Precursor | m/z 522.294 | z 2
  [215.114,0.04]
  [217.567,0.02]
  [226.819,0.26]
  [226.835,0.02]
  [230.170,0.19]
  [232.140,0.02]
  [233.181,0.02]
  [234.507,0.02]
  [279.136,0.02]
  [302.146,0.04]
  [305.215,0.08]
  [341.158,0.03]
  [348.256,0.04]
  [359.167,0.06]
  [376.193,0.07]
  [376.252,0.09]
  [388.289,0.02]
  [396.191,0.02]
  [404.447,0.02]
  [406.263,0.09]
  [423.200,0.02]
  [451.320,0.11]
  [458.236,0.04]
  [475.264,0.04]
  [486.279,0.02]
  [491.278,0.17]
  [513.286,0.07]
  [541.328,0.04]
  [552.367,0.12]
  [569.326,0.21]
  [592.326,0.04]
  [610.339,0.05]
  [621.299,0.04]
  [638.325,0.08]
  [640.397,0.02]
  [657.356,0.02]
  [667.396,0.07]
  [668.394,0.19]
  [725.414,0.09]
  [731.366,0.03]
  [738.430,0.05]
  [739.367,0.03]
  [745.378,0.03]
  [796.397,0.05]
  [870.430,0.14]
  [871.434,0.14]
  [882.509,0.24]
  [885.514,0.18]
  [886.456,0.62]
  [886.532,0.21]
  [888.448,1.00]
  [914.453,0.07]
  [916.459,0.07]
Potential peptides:
- [TMTpro]-TYVGSGR, probability 99%
Modifications: a TMTpro tag on the N-terminus; Formula: C39[13C]7H75N11[15N]2O14; Calculated mass: 1042.5732 Da; Matched intensity: 22%; Bond coverage: 5 of 6; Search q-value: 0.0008; Neutral mass: 1042.573 Da; Order not fixed by the main ion series: G6-R7
Assignments:
  [215.114,0.04] = y2-NH3
  [217.567,0.02] = unassigned
  [226.819,0.26] = unassigned
  [226.835,0.02] = unassigned
  [230.170,0.19] = unassigned
  [232.140,0.02] = y2
  [233.181,0.02] = unassigned
  [234.507,0.02] = unassigned
  [279.136,0.02] = unassigned
  [302.146,0.04] = y3-NH3
  [305.215,0.08] = cleaved tag
  [341.158,0.03] = unassigned
  [348.256,0.04] = unassigned
  [359.167,0.06] = y4-NH3
  [376.193,0.07] = y4
  [376.252,0.09] = unassigned
  [388.289,0.02] = unassigned
  [396.191,0.02] = unassigned
  [404.447,0.02] = unassigned
  [406.263,0.09] = b1
  [423.200,0.02] = unassigned
  [451.320,0.11] = unassigned
  [458.236,0.04] = y5-NH3
  [475.264,0.04] = y5
  [486.279,0.02] = unassigned
  [491.278,0.17] = unassigned
  [513.286,0.07] = prec-H2O²⁺
  [541.328,0.04] = a2
  [552.367,0.12] = unassigned
  [569.326,0.21] = b2
  [592.326,0.04] = unassigned
  [610.339,0.05] = unassigned
  [621.299,0.04] = y6-NH3
  [638.325,0.08] = y6
  [640.397,0.02] = a3
  [657.356,0.02] = unassigned
  [667.396,0.07] = unassigned
  [668.394,0.19] = b3
  [725.414,0.09] = b4
  [731.366,0.03] = unassigned
  [738.430,0.05] = unassigned
  [739.367,0.03] = unassigned
  [745.378,0.03] = unassigned
  [796.397,0.05] = unassigned
  [870.430,0.14] = unassigned
  [871.434,0.14] = unassigned
  [882.509,0.24] = unassigned
  [885.514,0.18] = unassigned
  [886.456,0.62] = unassigned
  [886.532,0.21] = unassigned
  [888.448,1.00] = unassigned
  [914.453,0.07] = unassigned
  [916.459,0.07] = unassigned

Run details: enzyme=trypsin. Mass spectrometer: Orbitrap Fusion Lumos.